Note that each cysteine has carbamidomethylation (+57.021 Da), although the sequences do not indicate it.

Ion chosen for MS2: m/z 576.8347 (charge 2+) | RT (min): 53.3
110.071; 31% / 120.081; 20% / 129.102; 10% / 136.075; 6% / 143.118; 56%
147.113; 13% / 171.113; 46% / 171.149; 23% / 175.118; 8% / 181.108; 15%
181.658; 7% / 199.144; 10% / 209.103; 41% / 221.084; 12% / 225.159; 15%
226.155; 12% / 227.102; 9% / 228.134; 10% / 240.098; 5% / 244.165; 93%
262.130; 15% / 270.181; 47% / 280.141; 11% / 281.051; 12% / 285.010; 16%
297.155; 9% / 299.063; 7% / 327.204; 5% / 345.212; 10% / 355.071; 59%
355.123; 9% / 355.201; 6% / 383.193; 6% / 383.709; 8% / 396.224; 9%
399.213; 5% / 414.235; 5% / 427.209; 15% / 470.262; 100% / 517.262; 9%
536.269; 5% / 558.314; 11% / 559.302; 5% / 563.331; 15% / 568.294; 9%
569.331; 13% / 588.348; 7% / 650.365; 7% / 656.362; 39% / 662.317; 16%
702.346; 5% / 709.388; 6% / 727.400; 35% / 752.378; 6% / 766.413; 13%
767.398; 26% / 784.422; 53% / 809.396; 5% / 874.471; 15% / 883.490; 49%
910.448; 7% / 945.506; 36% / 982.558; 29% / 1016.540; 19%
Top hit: AVVVQSVPEPK (confidence 0.99)
Modified residues: none
Formula: C52H89N13O16
Calculated monoisotopic mass: 1151.6550 Da
Precursor error: -0.2 ppm
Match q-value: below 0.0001
Organism: Mycobacterium tuberculosis
Residues whose order the peaks leave open: A1-V2, P8-E9
Peak identities:
- y1-H2O+, 129.102
- a2+, 143.118
- y1+, 147.113
- b2+, 171.113
- int. VV-CO, 171.149
- int. VV, 199.144
- y2-H2O+, 226.155
- int. PE, 227.102
- int. VQ, 228.134
- y2+, 244.165
- b3+, 270.181
- int. VVQ, 327.204
- y3-H2O+, 355.201
- y7-H2O++, 383.709
- int. VVQS, 414.235
- y4+, 470.262
- y5+, 569.331
- y6+, 656.362
- y7-H2O+, 766.413
- y7-NH3+, 767.398
- y7+, 784.422
- y8+, 883.490
- y9+, 982.558
Apparently also in the isolation window: HAAFPIGDTPK [z=2] - b2+ 209.103, b3+ 280.141, y3+ 345.212, b4+ 427.209, y5+ 517.262, y7+ 727.400, b8+ 809.396, y8+ 874.471, b9+ 910.448, y9+ 945.506, y10+ 1016.540

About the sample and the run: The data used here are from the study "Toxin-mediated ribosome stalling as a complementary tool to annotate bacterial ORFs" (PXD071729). The sample analysed here came from Mycobacterium tuberculosis H37Rv. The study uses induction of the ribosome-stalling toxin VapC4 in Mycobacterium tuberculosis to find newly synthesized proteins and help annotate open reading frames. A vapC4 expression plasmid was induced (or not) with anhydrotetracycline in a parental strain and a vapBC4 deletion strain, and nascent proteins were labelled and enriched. The enzyme used for digestion was trypsin. Spectrometer: Orbitrap Eclipse.